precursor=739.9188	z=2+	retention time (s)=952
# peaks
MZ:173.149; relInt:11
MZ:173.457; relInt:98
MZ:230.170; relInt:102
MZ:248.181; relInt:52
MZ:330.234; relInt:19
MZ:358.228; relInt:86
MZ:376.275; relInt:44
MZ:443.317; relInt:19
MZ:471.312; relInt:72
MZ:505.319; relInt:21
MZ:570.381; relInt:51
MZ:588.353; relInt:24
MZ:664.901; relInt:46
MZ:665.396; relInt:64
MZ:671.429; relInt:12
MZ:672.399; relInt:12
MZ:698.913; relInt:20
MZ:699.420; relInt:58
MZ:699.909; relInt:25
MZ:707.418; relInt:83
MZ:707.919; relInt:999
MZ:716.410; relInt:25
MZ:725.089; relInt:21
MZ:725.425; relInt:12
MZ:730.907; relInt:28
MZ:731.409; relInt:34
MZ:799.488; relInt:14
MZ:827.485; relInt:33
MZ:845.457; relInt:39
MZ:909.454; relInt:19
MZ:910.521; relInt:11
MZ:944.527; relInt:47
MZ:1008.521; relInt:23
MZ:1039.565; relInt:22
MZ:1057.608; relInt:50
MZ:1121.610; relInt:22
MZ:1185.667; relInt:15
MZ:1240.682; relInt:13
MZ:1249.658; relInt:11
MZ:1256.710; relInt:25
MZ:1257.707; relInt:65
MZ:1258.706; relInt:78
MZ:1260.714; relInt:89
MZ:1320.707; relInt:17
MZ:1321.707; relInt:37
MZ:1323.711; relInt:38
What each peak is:
tag ion 230.17
a1 330.23
b1 358.23
y1 376.28
a2 443.32
b2 471.31
y2 505.32
b3 570.38
y3-64 588.35
a4 671.43
b4 699.42
prec-64^2 707.92
y4-64 716.41
prec-18^2 730.91
prec-17^2 731.41
a5 799.49
b5 827.49
y5-64 845.46
y5 909.45
b6-64 910.52
y6-64 944.53
y6 1008.52
b7-64 1039.57
y7-64 1057.61
y7 1121.61
Ranking:
#1 (tmt)-QIVEQM(ox)EK(tmt) (prob. 0.99)
PTMs: a TMT 6/10/11-plex tag on the N-terminus, oxidation on M6 and a TMT 6/10/11-plex tag on K8
Formula: C58[13C]8H113N13[15N]2O20S
Precursor error: +1.0 ppm
Matched intensity: 69%
Bonds covered: 7 of 7
Organism: Homo sapiens
Stretches of unproven order: none

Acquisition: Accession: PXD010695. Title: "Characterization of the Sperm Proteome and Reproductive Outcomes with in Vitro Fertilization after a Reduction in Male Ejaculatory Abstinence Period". Sample origin: Homo sapiens. Experimental condition: material: sperm from semen; clinical group: normal. Enzyme used for proteolysis: trypsin. Measured on Orbitrap Fusion (HCD).